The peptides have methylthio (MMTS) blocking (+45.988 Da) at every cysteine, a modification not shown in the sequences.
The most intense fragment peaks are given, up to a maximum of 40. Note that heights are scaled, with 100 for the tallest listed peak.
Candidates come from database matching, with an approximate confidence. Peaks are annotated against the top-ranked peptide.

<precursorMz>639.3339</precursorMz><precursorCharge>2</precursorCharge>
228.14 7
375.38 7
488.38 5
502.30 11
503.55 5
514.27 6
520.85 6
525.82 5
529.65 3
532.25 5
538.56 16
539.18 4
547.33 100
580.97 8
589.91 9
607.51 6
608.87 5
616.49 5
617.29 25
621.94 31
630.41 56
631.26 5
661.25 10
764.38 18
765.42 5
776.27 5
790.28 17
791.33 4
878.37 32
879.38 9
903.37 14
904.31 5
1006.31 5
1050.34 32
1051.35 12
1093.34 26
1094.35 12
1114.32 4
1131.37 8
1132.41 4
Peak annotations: 502.30 [y4], 617.29 [y5], 764.38 [y6], 878.37 [y7], 1006.31 [y8], 1093.34 [y9], 547.33 [y9^2], 514.27 [b5], 661.25 [b6], 776.27 [b7], 1131.37 [b10], 630.41 [p-H2O^2], 765.42 [y6 13C], 879.38 [y7 13C], 1094.35 [y9 13C], 1132.41 [b10 13C]
Rank 1: AISQNFDNQLK (probable)
Formula: C55H88N16O19 | Theoretical neutral mass: 1276.6412 Da | Error: +9.4 ppm | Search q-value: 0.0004 | Stretches of unproven order: A1-I2, N8-L10

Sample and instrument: Sample: Bemisia tabaci. Recorded for this sample: material: whole adult insects; medium: cotton seedlings. Enzymatic digestion was performed using trypsin. The data come from LTQ Orbitrap Velos. Fragment masses are of low resolution, good to about 0.5 m/z.